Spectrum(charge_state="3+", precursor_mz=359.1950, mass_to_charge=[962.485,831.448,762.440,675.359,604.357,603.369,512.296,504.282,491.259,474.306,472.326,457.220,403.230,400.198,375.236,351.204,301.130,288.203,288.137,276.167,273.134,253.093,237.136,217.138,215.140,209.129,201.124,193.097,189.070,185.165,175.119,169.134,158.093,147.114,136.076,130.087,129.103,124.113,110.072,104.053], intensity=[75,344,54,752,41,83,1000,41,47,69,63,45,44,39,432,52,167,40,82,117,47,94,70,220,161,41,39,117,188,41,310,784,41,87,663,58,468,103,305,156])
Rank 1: LMGVYHVTR
Confidence in the match: 0.99
Other contenders: none found
Modified residues: none
Elemental formula: C48H78N14O12S
Mass error: -1.2 ppm
Explained intensity: 67%
Bonds covered: 7 of 8
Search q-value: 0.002
Organism: Bacillus subtilis
Fragment ions: y1 at 175.119, y2 at 276.167, y3 at 375.236, y4 at 512.296, y5 at 675.359, y7 at 831.448, y8 at 962.485, y1-NH3 at 158.093, a2 at 217.138, internal MG at 189.070, internal VT at 201.124, internal HV at 237.136, internal YH-CO at 273.134, internal MGV at 288.137, internal YH at 301.130, internal VYH at 400.198, internal GVYH at 457.220, imm(M) at 104.053, imm(H) at 110.072, imm(Y) at 136.076

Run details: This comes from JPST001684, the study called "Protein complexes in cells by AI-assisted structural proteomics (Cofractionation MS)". The material is from Bacillus subtilis subsp. subtilis str. 168. The sample: strain: 168. Digestion was done with trypsin. Mass spectrometer used: Q Exactive.